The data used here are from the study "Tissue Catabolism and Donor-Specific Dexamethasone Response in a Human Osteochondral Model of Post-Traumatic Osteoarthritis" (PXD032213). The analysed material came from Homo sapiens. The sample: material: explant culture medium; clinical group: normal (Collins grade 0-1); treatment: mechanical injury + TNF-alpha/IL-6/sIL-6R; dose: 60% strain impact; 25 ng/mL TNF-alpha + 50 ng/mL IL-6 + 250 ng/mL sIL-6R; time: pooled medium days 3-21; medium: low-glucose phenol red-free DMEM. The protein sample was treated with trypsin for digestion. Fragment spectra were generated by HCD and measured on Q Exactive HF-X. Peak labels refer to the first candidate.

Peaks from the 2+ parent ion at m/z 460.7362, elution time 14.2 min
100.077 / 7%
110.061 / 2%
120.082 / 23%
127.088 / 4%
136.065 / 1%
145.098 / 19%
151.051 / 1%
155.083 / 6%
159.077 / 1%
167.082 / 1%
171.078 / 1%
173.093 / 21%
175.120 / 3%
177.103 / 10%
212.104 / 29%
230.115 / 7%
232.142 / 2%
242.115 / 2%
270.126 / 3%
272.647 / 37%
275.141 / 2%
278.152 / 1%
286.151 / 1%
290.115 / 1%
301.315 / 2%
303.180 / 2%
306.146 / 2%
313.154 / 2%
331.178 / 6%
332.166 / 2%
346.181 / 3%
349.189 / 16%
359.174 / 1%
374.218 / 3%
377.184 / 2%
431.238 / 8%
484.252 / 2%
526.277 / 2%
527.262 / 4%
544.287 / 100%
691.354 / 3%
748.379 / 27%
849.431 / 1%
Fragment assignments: imm F at 120.082, a(2) at 145.098, b(2)-H2O at 155.083, int. TG at 159.077, b(2) at 173.093, y(1) at 175.120, b(3)-H2O at 212.104, b(3) at 230.115, y(2) at 232.142, int. PGS at 242.115, y(6)^2+ at 272.647, y(3)-NH3 at 286.151, y(3) at 303.180, int. TGF at 306.146, int. PGSA at 313.154, y(7)^2+ at 346.181, a(4) at 349.189, b(4)-H2O at 359.174, b(4) at 377.184, y(6)-H2O at 526.277, y(6)-NH3 at 527.262, y(6) at 544.287, y(7) at 691.354, y(8) at 748.379, y(9) at 849.431
Match: ATGFPGSAGR [very strong]
Mods: none | Chemical formula: C39H61N13O13 | Theoretical neutral mass: 919.4512 Da | Matched intensity: 84% | Backbone bonds with an ion: 7 of 9 | Termini: one end was not made by the enzyme | Order not shown by the fragments: P5-S7